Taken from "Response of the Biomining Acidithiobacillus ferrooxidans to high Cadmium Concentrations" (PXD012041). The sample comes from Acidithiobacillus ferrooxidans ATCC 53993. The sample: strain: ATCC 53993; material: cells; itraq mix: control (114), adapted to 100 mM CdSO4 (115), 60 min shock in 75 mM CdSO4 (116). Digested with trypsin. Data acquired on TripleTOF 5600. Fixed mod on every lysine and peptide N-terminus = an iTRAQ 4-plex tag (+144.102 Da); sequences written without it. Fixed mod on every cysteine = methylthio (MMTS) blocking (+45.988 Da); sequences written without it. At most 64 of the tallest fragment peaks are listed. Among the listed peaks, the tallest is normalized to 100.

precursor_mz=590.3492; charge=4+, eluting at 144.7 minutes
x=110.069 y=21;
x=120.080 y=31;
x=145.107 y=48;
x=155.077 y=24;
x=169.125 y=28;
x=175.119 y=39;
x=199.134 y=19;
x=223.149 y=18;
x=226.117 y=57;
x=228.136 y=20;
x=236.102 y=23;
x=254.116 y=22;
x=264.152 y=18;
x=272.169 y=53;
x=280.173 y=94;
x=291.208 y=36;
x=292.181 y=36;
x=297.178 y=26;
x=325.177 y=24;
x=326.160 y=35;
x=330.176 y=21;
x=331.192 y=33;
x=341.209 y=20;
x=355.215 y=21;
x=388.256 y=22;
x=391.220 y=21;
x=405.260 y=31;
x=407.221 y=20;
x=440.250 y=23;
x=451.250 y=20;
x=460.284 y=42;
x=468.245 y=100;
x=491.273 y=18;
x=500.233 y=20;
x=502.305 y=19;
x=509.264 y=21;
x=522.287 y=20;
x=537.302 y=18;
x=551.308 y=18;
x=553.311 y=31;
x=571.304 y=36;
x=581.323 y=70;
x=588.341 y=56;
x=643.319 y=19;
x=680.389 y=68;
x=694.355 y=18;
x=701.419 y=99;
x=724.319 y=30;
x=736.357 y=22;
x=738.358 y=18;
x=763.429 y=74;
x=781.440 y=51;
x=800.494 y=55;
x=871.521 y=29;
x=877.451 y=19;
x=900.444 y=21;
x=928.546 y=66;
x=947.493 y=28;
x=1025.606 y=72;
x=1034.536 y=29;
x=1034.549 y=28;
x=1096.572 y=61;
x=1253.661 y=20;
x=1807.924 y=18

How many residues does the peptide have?
Residues: 21.

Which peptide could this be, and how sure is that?
#1 WHIVTPSSPLAPGAVLQLTAR (prob. 0.90)

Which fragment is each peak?
| m/z | ion |
|---|---|
| 468.245 | b2+ |
| 701.419 | y6+ |
| 763.429 | b5-H2O+ |
| 1025.606 | y10+ |
| 581.323 | b3+ |
| 680.389 | b4+ |
| 928.546 | y9+ |
| 226.117 | APG internal |
| 588.341 | y5+ |
| 800.494 | y7+ |
| 781.440 | b5+ |
| 145.107 | cleaved tag |
| 460.284 | y4+ |
| 175.119 | y1+ |
| 571.304 | y5-NH3+ |
| 331.192 | b1+ |
| 871.521 | y8+ |
| 1034.549 | b8-H2O+ |
| 440.250 | a2+ |
| 330.176 | y3-NH3+ |
| 391.220 | b5++ |
| 110.069 | imm H |

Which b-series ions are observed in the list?
b1, b2, b3, b4 and b5.

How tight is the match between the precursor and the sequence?
Theory gives m/z 590.3408; the error is then +14.2 ppm.

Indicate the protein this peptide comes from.
Molecular chaperone (DN052_12760, A0A2W1KM33), residues 211 to 231.